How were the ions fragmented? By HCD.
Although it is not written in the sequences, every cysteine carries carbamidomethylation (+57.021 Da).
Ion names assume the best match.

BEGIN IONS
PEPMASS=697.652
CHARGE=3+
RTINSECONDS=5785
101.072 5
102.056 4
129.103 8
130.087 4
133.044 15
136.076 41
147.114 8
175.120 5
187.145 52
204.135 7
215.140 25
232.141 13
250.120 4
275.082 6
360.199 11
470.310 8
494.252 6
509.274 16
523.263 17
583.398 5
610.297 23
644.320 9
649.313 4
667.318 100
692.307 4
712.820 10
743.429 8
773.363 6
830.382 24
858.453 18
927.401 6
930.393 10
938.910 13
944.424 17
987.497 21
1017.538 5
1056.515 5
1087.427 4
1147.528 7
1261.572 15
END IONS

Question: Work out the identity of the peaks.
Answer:
175.120 y1
232.141 y2
360.199 y3
523.263 y4
610.297 y5
667.318 y6
830.382 y7
944.424 y8
938.910 y15(2+)
215.140 b2
470.310 b4
583.398 b5
743.429 b6
858.453 b7
987.497 b8
494.252 b8(2+)
1147.528 b9
1261.572 b10
712.820 b11(2+)
649.313 y6-H2O
927.401 y8-NH3
1087.427 y9-NH3
187.145 a2
275.082 int CN
101.072 Q immonium
102.056 E immonium
133.044 C(cam) immonium
136.076 Y immonium

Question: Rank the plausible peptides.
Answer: {"TLVRICDECNYGSYQGR": 0.99}

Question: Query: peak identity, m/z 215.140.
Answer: The signal at m/z 215.140 corresponds to b2, namely the first 2 residues (TL), charge 1+.

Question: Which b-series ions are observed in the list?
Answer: b2, b4, b5, b6, b7, b8, b9, b10 and b11.

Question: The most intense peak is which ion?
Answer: You are looking at y6 at m/z 667.318, which corresponds to the last 6 residues (GSYQGR), charge 1+.